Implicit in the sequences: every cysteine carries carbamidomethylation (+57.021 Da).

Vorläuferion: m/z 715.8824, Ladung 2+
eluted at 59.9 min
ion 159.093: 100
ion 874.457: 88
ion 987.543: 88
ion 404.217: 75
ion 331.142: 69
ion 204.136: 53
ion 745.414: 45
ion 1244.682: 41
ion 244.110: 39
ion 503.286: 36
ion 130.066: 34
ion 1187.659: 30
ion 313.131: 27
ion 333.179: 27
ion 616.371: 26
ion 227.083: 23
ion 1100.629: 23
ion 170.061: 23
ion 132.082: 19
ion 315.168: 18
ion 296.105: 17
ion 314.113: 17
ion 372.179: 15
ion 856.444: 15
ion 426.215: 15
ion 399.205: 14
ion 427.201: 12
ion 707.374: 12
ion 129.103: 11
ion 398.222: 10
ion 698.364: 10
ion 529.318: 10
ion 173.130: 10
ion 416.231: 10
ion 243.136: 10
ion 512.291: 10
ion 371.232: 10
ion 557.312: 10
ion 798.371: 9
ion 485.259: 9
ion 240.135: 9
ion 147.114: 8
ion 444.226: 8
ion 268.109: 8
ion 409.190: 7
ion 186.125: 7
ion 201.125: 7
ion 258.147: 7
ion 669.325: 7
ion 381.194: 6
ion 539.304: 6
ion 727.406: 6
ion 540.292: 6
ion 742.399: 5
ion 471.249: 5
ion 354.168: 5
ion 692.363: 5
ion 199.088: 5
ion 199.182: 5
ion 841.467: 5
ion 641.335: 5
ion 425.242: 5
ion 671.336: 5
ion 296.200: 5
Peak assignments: 147.11 y1 +K | 204.14 y2 +G | 333.18 y3 +E | 404.22 y4 +A | 503.29 y5 +V | 616.37 y6 +L | 745.41 y7 +E | 874.46 y8 +E | 987.54 y9 +L | 1100.63 y10 +L | 1187.66 y11 +S | 1244.68 y12 +G | 244.11 b2 +WG | 331.14 b3 +S | 444.23 b4 +L | 557.31 b5 +L | 129.10 y1-H2O | 186.13 y2-H2O | 315.17 y3-H2O | 727.41 y7-H2O | 856.44 y8-H2O | 313.13 b3-H2O | 426.22 b4-H2O | 539.30 b5-H2O | 416.23 a4 | 529.32 a5 | 707.37 precursor-NH3(2+) | 173.13 internal SL-CO | 201.13 internal SL | 240.14 internal GSL-H2O | 243.14 internal LE | 258.15 internal GSL | 354.17 internal LEE-H2O | 371.23 internal GSLL | 372.18 internal LEE | 471.25 internal EELV | 159.09 Imm-W
Peptide call: WGSLLEELVAEGK 99%
Modified residues: none; Molecular formula: C65H103N15O21; Calculated mass: 1429.7453 Da; Error: +3.5 ppm; Explained intensity: 77%; Backbone bonds with an ion: 12 of 12; Precursor neutral mass: 1429.750 Da; Order not fixed by the main ion series: none

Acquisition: The specimen is from Homo sapiens. Fragmented by HCD.